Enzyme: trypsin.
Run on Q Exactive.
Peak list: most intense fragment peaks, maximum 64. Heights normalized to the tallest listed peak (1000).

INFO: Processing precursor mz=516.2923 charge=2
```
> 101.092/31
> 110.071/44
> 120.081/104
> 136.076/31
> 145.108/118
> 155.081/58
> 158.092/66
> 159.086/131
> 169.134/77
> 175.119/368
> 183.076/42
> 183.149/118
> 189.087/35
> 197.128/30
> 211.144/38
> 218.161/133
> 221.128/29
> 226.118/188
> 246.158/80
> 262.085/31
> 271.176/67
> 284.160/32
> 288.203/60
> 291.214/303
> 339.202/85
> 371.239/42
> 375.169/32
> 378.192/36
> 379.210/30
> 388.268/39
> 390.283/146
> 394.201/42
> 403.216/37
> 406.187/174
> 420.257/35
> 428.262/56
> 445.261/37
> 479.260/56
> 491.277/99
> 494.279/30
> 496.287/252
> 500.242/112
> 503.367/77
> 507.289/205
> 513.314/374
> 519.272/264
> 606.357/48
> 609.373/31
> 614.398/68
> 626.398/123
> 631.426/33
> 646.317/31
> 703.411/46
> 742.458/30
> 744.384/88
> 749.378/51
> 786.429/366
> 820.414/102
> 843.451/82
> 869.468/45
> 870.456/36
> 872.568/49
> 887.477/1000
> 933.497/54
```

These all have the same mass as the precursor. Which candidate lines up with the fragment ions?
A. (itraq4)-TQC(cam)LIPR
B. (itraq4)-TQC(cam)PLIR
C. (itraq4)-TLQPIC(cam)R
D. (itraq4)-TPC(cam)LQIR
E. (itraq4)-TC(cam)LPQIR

Answer: E

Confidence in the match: 0.99
Identified fragments:
y1 +R: 175.119
y2 +I: 288.203
y4 +PQ: 513.314
y5 +L: 626.398
y6 +C(cam): 786.429
b1 +(itraq4)-T: 246.158
b2 +C(cam): 406.187
b3 +L: 519.272
b5 +PQ: 744.384
y1-NH3: 158.092
y2-NH3: 271.176
y4-NH3: 496.287
y5-NH3: 609.373
a1: 218.161
a2: 378.192
a3: 491.277
precursor-H2O++: 507.289
internal-LP-CO: 183.149
internal-LP: 211.144
internal-PQ: 226.118
internal-LPQ: 339.202
whole tag: 145.108